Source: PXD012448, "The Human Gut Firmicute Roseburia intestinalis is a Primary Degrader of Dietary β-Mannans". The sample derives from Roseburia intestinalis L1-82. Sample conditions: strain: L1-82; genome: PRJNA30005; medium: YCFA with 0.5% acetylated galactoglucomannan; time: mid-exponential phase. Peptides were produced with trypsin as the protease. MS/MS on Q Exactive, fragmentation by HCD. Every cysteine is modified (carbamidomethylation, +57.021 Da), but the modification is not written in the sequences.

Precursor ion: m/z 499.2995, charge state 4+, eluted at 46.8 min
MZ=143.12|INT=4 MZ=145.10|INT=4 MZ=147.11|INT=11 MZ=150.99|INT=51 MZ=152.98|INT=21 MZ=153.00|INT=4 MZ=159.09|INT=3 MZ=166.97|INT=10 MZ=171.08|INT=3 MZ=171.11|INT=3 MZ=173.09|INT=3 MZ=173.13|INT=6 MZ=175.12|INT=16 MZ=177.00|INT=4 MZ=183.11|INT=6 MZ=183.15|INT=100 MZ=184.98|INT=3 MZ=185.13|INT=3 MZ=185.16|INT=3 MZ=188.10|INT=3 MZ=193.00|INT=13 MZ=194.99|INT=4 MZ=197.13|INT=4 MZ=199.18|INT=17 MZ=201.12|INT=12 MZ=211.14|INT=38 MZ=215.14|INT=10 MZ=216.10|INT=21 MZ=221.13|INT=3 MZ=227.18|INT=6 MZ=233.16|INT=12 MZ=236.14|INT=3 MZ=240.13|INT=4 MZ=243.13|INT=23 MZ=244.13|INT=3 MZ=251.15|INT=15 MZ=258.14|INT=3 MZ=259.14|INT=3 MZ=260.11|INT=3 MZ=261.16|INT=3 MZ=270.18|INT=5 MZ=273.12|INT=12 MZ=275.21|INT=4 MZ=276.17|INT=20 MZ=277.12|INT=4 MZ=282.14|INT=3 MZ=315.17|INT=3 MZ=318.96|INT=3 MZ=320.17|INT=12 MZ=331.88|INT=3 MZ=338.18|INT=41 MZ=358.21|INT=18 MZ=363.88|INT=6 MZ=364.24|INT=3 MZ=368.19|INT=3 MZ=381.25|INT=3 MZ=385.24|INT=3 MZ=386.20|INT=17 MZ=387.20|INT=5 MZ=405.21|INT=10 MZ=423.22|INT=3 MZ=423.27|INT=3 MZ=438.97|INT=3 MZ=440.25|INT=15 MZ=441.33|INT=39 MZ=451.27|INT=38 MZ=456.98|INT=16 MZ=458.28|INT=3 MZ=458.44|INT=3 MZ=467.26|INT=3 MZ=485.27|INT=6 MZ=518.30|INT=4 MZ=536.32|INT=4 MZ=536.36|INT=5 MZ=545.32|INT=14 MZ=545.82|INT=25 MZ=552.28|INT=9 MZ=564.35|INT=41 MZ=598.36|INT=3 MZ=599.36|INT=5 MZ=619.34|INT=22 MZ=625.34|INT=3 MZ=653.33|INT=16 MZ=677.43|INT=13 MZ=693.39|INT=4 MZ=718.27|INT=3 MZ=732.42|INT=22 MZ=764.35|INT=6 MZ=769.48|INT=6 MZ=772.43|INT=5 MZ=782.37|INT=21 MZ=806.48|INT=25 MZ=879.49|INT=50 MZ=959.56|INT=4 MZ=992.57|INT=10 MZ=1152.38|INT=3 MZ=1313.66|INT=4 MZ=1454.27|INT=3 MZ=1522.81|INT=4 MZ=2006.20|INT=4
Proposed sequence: SLHLILEVPIFLTNEKK [0.99]
Mods: none
Monoisotopic mass: 1993.1612 Da
Precursor mass error: +3.9 ppm
Bonds covered: 14 of 16
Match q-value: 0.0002
Source protein: GTP pyrophosphokinase YwaC (ywaC_4, C7GDT4)
Residues: 140-156
Order not shown by the fragments: S1-L2, N14-E15
Fragment ions: 147.11 y1+, 173.13 a2+, 183.11 b2-H2O+, 201.12 b2+, 275.21 y2+, 320.17 b3-H2O+, 338.18 b3+, 358.21 internal PIF, 363.88 y9+++, 364.24 internal LHL, 423.27 a4+, 440.25 y7++, 451.27 b4+, 518.30 y4+, 536.32 y9-H2O++, 536.36 a5+, 545.32 y9++, 564.35 b5+, 619.34 y5+, 677.43 b6+, 732.42 y6+, 806.48 b7+, 879.49 y7+, 992.57 y8+